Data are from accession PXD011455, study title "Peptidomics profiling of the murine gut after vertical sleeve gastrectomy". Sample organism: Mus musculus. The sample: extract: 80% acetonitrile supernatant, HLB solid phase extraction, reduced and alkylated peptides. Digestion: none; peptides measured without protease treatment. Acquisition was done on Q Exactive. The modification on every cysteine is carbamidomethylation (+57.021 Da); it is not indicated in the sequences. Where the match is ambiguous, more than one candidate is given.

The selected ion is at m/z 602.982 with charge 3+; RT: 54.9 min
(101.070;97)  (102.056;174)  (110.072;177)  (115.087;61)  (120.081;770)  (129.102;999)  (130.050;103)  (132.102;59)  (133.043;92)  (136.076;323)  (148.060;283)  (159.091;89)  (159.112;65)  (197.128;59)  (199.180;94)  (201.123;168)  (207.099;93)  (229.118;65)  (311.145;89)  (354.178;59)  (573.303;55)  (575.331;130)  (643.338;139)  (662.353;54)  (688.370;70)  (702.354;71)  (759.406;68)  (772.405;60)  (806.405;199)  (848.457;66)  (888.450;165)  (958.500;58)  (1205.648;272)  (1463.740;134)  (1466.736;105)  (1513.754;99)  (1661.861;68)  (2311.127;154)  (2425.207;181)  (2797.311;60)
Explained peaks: 148.06: y1 | 643.34: y6 | 806.41: y7 | 688.37: b6 | 759.41: b7 | 888.45: b8 | 130.05: y1-H2O | 229.12: y2-H2O | 159.11: a2 | 102.06: imm E | 136.08: imm Y
Hits: {"SVKEIMAEIYKNGPVE": "90%"}
PTMs: none
Chemical formula: C80H131N19O26S
Share of listed intensity explained: 27%
Cleavages seen: 6 of 15
Order not shown by the fragments: S1-M6, K11-V15